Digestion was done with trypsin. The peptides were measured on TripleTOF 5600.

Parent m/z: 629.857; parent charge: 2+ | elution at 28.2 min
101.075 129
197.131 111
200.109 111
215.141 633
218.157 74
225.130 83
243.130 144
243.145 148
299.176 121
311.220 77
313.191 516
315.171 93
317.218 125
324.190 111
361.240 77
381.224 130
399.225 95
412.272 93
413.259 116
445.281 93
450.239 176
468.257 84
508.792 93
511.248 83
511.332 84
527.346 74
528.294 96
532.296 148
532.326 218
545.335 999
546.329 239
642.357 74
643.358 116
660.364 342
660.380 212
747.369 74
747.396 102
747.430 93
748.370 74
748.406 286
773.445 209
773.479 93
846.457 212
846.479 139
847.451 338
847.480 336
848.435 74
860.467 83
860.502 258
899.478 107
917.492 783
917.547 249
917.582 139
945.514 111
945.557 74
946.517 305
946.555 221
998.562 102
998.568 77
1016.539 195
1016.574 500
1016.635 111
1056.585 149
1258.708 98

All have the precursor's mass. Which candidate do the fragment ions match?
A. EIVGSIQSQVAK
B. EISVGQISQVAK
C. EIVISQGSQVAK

Pick A, EIVGSIQSQVAK.

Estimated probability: 99%
Interpreted peaks: 215.141 a2, 218.157 y2, 225.130 b2-H2O, 243.130 b2, 299.176 int(QVA), 315.171 int(SQV), 317.218 y3, 324.190 b3-H2O, 381.224 b4-H2O, 399.225 b4, 445.281 y4, 450.239 y9-H2O++, 468.257 b5-H2O, 508.792 y10++, 532.296 y5, 642.357 y6-H2O, 643.358 y6-NH3, 660.364 y6, 773.445 y7, 860.467 y8, 899.478 y9-H2O, 917.492 y9, 998.562 y10-H2O, 1016.574 y10, 1258.708 parent